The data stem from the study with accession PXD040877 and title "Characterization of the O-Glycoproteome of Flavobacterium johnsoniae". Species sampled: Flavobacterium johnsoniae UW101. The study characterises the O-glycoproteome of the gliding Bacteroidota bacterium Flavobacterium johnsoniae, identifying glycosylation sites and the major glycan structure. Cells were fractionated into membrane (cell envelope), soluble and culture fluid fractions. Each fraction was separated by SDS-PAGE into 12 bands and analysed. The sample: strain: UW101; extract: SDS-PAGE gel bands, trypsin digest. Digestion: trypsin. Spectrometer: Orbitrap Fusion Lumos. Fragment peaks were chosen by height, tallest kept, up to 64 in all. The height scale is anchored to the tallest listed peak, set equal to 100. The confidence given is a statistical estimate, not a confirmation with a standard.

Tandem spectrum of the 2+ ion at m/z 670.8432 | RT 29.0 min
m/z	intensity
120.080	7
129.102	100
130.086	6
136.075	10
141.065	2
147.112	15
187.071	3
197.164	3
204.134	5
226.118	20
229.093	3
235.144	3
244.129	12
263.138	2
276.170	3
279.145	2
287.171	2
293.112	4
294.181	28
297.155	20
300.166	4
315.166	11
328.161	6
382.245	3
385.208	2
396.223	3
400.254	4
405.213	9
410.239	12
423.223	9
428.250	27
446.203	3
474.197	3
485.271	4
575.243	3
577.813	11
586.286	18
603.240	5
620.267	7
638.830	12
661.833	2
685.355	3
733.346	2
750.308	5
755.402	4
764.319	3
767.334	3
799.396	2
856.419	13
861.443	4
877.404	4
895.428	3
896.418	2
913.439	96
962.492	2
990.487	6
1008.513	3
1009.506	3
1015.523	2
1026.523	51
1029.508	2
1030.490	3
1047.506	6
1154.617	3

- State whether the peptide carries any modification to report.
  No.

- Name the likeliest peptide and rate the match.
  ADKIGGNVYEFK
Match probability: 99%
Competing matches: n/a

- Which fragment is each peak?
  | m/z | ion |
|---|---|
| 147.112 | y1 |
| 294.181 | y2 |
| 423.223 | y3 |
| 586.286 | y4 |
| 685.355 | y5 |
| 799.396 | y6 |
| 856.419 | y7 |
| 913.439 | y8 |
| 1026.523 | y9 |
| 1154.617 | y10 |
| 577.813 | y10++ |
| 187.071 | b2 |
| 315.166 | b3 |
| 428.250 | b4 |
| 485.271 | b5 |
| 755.402 | b8 |
| 1047.506 | b10 |
| 129.102 | y1-H2O |
| 130.086 | y1-NH3 |
| 276.170 | y2-H2O |
| 405.213 | y3-H2O |
| 895.428 | y8-H2O |
| 896.418 | y8-NH3 |
| 1008.513 | y9-H2O |
| 1009.506 | y9-NH3 |
| 297.155 | b3-H2O |
| 410.239 | b4-H2O |
| 263.138 | b6-NH3++ |
| 1030.490 | b10-NH3 |
| 287.171 | a3 |
| 400.254 | a4 |
| 661.833 | precursor-H2O++ |
| 229.093 | internal GGN |
| 244.129 | internal DK |
| 293.112 | internal YE |
| 328.161 | internal GGNV |
| 120.080 | immonium F |
| 136.075 | immonium Y |